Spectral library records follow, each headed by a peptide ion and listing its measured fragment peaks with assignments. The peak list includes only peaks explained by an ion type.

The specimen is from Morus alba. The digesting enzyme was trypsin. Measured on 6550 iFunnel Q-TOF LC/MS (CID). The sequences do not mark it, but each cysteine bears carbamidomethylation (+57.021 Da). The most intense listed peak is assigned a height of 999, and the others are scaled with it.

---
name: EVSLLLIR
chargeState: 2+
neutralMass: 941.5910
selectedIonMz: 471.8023
mass_to_charge: [60.044, 72.079, 86.094, 102.053, 175.117, 201.122, 211.105, 229.119, 288.202, 357.744, 401.282, 411.221, 514.372, 524.312, 627.447, 714.486]
I: [153, 113, 999, 102, 466, 549, 167, 331, 396, 149, 541, 383, 760, 132, 98, 472]
ion: ["immonium S", "immonium V", "immonium L/I", "a(1)", "y(1)", "a(2)", "b(2)-H2O", "b(2)", "y(2)", "y(6)²⁺", "y(3)", "b(4)-H2O", "y(4)", "b(5)-H2O", "y(5)", "y(6)"]
Est. probability: 99%